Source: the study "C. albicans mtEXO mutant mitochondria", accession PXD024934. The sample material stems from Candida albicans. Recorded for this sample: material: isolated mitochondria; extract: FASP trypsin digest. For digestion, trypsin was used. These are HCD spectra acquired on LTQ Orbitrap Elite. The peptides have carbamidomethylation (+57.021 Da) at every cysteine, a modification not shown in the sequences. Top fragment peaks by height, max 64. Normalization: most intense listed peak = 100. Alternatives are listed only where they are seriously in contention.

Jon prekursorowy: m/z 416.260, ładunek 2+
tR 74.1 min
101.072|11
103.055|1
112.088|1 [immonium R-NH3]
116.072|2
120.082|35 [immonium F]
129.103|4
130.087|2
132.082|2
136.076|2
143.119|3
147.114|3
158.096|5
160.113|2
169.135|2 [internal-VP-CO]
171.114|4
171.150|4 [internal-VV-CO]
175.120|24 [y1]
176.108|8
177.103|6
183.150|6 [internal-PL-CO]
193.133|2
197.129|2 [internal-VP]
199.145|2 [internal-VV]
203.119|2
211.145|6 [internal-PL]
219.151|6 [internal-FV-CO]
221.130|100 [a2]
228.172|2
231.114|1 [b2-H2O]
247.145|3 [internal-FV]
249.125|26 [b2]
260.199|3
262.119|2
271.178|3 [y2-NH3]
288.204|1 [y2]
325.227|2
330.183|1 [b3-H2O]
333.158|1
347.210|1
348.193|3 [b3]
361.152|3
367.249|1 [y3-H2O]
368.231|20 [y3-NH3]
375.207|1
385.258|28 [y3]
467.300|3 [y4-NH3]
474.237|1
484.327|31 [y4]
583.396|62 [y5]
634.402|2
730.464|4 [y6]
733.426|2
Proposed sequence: TFVVPLR
ID confidence: very strong, 99%
PTMs: none
Molecular formula: C40H66N10O9
Cleavages seen: 6 of 6
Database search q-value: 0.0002